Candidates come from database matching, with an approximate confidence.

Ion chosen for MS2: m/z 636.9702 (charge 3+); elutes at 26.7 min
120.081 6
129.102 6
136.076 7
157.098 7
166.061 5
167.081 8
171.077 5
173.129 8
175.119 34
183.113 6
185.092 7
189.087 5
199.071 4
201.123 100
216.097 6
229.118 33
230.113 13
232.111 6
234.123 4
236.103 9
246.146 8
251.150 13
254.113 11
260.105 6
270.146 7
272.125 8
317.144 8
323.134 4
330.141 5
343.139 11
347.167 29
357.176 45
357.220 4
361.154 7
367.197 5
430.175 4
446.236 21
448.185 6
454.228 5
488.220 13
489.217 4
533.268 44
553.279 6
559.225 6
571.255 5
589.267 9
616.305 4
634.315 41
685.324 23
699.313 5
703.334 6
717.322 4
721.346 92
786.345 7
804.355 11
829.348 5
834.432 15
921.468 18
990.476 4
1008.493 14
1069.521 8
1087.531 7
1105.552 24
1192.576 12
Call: unknown
Observed mass: 1907.889 Da

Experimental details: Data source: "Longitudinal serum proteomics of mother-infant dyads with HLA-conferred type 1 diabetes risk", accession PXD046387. The sample originates from Homo sapiens. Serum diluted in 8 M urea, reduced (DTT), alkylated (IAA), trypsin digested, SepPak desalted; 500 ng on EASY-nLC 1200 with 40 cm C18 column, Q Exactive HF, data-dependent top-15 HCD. Sample conditions: material: serum; clinical group: HLA-conferred type 1 diabetes risk; time: time of delivery. Digested with trypsin. These are HCD spectra acquired on Q Exactive HF.